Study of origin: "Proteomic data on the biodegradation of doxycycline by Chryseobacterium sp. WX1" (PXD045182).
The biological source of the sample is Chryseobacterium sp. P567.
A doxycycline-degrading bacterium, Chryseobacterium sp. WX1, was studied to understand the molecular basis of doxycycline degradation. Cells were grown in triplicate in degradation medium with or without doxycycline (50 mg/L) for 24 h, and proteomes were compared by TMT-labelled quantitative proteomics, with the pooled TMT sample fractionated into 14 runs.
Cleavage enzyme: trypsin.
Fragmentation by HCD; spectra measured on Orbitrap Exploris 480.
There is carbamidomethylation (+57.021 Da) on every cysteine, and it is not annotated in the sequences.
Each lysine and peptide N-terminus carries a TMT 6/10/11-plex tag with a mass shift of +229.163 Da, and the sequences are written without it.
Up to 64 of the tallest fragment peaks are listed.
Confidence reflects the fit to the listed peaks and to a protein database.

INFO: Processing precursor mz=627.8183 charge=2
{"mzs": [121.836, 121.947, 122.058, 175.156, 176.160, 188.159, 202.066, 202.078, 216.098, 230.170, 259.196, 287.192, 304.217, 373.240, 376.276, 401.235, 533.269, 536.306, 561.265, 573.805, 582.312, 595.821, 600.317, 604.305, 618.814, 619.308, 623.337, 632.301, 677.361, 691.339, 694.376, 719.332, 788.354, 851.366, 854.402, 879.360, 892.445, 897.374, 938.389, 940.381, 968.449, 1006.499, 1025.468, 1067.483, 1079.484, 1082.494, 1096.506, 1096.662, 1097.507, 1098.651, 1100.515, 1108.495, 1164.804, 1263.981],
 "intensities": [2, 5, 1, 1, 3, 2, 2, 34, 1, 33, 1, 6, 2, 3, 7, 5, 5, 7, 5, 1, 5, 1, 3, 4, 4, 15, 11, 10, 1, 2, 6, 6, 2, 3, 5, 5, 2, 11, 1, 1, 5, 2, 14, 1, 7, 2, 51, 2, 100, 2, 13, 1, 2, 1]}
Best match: GNCASCK
Confidence: almost certain
Mods: only the fixed ones; Calculated monoisotopic mass: 1253.6262 Da; Mass error: -3.3 ppm; Explained intensity: 35%; Cleavages seen: 6 of 6; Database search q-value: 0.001
Annotation: 230.170 is tag ion | 259.196 is a1 | 287.192 is b1 | 373.240 is a2 | 376.276 is y1 | 401.235 is b2 | 533.269 is a3 | 536.306 is y2 | 561.265 is b3 | 604.305 is a4 | 618.814 is precursor-H2O++ | 619.308 is precursor-NH3++ | 623.337 is y3 | 632.301 is b4 | 691.339 is a5 | 694.376 is y4 | 719.332 is b5 | 851.366 is a6 | 854.402 is y5 | 879.360 is b6 | 968.449 is y6